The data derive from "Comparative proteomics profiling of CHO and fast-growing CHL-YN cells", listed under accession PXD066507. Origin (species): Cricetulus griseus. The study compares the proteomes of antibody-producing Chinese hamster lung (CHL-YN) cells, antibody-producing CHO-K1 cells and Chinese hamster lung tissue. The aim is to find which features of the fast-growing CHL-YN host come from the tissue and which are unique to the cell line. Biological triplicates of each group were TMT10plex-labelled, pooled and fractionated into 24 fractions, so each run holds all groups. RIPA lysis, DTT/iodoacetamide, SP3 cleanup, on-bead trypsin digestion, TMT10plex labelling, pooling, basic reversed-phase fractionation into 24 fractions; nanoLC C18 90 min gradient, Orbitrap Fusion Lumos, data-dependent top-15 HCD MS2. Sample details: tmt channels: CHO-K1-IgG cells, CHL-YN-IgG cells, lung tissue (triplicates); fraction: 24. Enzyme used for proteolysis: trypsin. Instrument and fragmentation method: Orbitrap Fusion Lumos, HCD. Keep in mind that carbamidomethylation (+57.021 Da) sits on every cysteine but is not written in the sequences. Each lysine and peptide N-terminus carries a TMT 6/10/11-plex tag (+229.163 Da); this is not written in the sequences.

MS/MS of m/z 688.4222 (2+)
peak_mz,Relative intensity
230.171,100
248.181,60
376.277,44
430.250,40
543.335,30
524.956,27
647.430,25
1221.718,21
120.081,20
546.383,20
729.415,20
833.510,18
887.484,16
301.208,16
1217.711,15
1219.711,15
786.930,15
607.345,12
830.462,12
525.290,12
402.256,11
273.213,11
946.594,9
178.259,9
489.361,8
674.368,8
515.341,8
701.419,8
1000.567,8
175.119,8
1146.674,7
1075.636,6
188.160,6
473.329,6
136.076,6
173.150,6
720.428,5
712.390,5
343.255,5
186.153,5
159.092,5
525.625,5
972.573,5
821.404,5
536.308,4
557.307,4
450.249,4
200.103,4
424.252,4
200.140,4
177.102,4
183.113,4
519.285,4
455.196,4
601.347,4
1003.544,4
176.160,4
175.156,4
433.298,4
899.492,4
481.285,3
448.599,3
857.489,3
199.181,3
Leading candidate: AELWTGIK [firm]
Molecular formula: C59[13C]8H108N12[15N]2O16
Error: +1.6 ppm
Intensity explained: 54%
Cleavages seen: 7 of 7
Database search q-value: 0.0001
Annotation:
m/z 159.092: Imm-W
m/z 230.171: cleaved tag
m/z 273.213: a(1)
m/z 301.208: b(1)
m/z 376.277: y(1)
m/z 402.256: a(2)
m/z 430.250: b(2)
m/z 489.361: y(2)
m/z 515.341: a(3)
m/z 543.335: b(3)
m/z 546.383: y(3)
m/z 647.430: y(4)
m/z 701.419: a(4)
m/z 729.415: b(4)
m/z 830.462: b(5)
m/z 833.510: y(5)
m/z 887.484: b(6)
m/z 946.594: y(6)
m/z 972.573: a(7)
m/z 1000.567: b(7)
m/z 1075.636: y(7)